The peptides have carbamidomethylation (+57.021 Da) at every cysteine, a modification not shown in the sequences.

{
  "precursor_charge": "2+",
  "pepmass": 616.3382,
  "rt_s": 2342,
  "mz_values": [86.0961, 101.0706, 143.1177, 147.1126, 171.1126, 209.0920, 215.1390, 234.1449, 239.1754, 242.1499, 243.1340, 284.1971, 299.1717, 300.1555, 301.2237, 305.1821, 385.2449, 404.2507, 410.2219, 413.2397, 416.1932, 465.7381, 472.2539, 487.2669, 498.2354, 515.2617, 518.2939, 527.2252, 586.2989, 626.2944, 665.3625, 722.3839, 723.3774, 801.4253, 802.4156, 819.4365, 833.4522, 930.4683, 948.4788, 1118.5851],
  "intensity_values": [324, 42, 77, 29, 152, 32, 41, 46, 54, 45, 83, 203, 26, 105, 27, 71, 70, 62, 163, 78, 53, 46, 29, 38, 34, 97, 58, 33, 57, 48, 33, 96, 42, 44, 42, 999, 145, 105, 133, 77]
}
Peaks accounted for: 147.1126 -> y1, 234.1449 -> y2, 305.1821 -> y3, 404.2507 -> y4, 518.2939 -> y5, 665.3625 -> y6, 722.3839 -> y7, 819.4365 -> y8, 410.2219 -> y8++, 948.4788 -> y9, 1118.5851 -> y11, 171.1126 -> b2, 284.1971 -> b3, 413.2397 -> b4, 801.4253 -> y8-H2O, 802.4156 -> y8-NH3, 930.4683 -> y9-H2O, 465.7381 -> y9-H2O++, 143.1177 -> a2, 385.2449 -> a4, 215.1390 -> IQ(+0.98)-CO internal, 243.1340 -> IQ(+0.98) internal, 300.1555 -> GIQ(+0.98) internal, 416.1932 -> PGFN internal, 515.2617 -> PGFNV internal, 586.2989 -> PGFNVA internal, 86.0961 -> immonium L/I
Peptide: LGIQ(+0.98)PGFNVASK - 99%
Mods: deamidation on Q4 | Elemental formula: C56H90N14O17 | Protein: Outer membrane protein beta-barrel domain-containing protein (CTM62_11425, A0A2D3L9X3) | Measured neutral mass: 1230.662 Da | Order not shown by the fragments: none

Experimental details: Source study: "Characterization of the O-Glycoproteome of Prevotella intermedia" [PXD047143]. The sample was prepared from Prevotella intermedia ATCC 25611 = DSM 20706. The sample: strain: ATCC 25611. Digestion enzyme: trypsin. Mass spectrometer: Orbitrap Fusion Lumos.